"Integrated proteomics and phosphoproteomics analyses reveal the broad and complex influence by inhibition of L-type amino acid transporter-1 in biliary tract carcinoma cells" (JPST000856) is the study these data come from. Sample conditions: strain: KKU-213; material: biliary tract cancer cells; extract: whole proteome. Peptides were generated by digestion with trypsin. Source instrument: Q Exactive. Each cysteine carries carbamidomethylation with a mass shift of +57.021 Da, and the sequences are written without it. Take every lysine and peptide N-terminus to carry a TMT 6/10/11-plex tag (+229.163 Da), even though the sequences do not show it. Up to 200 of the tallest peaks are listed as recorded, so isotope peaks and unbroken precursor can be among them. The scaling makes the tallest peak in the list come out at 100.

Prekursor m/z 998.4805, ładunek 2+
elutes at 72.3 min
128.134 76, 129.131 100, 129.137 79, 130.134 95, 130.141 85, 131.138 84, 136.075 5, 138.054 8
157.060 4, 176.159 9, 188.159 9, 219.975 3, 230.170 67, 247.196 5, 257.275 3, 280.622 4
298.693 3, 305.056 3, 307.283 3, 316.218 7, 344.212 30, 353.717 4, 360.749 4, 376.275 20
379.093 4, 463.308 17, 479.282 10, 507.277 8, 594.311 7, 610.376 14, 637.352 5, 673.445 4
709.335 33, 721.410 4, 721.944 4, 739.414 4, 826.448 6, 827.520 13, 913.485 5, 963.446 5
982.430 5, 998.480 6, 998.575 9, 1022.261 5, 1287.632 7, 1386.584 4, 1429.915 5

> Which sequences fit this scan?
NYSDGSETSSEFSK (firm)

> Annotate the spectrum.
128.134 reporter, 129.131 reporter, 129.137 reporter, 130.134 reporter, 130.141 reporter, 131.138 reporter, 136.075 Y immonium, 230.170 intact tag, 316.218 a1, 344.212 b1, 376.275 y1, 463.308 y2, 479.282 a2, 507.277 b2, 594.311 b3, 610.376 y3, 709.335 b4, 721.410 y4-H2O, 739.414 y4, 826.448 y5, 913.485 y6, 982.430 b7, 998.480 prec^2, 1287.632 y10, 1386.584 b11